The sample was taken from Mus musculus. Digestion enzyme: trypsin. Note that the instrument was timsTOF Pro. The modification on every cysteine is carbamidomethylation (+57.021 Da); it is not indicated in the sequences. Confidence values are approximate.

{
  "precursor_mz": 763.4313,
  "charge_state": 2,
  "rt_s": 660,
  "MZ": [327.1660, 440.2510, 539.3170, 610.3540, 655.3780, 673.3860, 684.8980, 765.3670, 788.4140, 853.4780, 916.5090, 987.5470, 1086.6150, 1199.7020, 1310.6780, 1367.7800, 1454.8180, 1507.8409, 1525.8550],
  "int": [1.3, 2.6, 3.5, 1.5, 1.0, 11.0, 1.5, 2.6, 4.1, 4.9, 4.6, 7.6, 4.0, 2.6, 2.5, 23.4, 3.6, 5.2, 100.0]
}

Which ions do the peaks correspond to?
673.3860 → y7
788.4140 → y8
916.5090 → y9
987.5470 → y10
1086.6150 → y11
1199.7020 → y12
1367.7800 → y14
1454.8180 → y15
327.1660 → b4
440.2510 → b5
539.3170 → b6
610.3540 → b7
853.4780 → b9
655.3780 → y7-H2O
1525.8550 → prec

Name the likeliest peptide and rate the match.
{"ASPALVAKDPGTVATK": "high"}

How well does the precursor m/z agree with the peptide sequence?
Referenced to the computed m/z of 763.4329, the error is -2.0 ppm.

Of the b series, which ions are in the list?
b4, b5, b6, b7 and b9.

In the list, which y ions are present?
y7, y8, y9, y10, y11, y12, y14 and y15.